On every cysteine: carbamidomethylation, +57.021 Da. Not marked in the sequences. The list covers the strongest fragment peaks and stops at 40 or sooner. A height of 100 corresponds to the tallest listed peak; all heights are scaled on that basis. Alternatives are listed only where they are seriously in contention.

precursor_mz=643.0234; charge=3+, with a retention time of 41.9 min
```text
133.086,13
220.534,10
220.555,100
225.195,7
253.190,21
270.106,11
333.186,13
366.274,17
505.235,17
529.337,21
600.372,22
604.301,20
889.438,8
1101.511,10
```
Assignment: (+26)-LLIYAILPDGEVVGDSAR (confidence 0.90)
Mods: an acetaldehyde adduct on the N-terminus; Monoisotopic mass: 1926.0462 Da; Share of listed intensity explained: 58%; Backbone bonds with an ion: 9 of 17; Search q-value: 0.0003; Protein: Alpha-2-macroglobulin (A2M, Q7SIH1); Position in protein: 540-557; Neutral mass: 1926.048 Da
Annotation:
333.19  y3
505.24  y5
604.30  y6
889.44  y9
1101.51  y11
253.19  b2
366.27  b3
529.34  b4
600.37  b5
225.20  a2
270.11  int. PDG

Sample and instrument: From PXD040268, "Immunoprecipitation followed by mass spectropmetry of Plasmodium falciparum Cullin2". This sample is of Plasmodium falciparum 3D7 origin. Conditions of this sample: material: asexual blood-stage parasites (saponin-isolated); genotype: PfCullin-2-cDDHA knock-in (HA-tagged); treatment: bait PfCullin-2-HA; extract: anti-HA immunoprecipitate. The sample was digested using trypsin. How were the spectra acquired? On Q Exactive HF, using HCD.